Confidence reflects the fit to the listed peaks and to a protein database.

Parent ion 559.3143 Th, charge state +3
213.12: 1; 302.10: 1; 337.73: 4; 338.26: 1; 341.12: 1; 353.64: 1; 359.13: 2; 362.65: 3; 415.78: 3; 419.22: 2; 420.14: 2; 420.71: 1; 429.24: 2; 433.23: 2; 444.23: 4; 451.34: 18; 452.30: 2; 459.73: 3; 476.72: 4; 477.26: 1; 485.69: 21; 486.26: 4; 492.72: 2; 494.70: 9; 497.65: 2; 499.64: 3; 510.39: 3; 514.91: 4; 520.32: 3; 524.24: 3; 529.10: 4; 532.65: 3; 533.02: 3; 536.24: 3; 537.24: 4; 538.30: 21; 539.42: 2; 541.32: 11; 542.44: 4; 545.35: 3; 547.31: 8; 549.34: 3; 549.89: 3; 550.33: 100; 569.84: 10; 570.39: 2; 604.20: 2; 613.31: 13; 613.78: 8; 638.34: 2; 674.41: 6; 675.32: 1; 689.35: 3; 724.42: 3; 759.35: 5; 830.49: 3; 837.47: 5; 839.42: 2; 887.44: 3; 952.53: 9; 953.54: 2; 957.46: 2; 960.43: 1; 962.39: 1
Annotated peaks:
ion	m/z
y2	538.30
y1	451.34
b7^2 or y7-H2O^2	613.31
b6^2	569.84
b5	952.53
b3	674.41
b4	837.47
b5^2	476.72
y2-H2O	520.32
y3	724.42
y2 isotope	539.42
b5 isotope	953.54
b4^2	419.22
y1 isotope	452.30
y4	839.42
b3 isotope	675.32
Putative peptide: [TMTpro]-QQIYDWSK[TMTpro] (prob. 0.99)
Modified residues: a TMTpro tag on the N-terminus and a TMTpro tag on K8
Calculated monoisotopic mass: 1674.9227 Da
Precursor error: -0.9 ppm
Intensity explained: 28%
Backbone bonds with an ion: 5 of 7
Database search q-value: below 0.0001
Protein: Uncharacterized protein (KY5_1257, A0A291Q445)
Measured neutral mass: 1674.921 Da
Residues the ladder does not order: Q1-I3

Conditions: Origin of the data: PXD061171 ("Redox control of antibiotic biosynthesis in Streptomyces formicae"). Sample source (organism): Streptomyces formicae. Recorded for this sample: material: whole-cell biomass; medium: SFM agar; time: 5 days growth. Proteolytic enzyme: trypsin. The fragmentation method was CID, and the measurements were made on Orbitrap Eclipse. Low-resolution MS/MS; allow 0.5 m/z on fragment masses.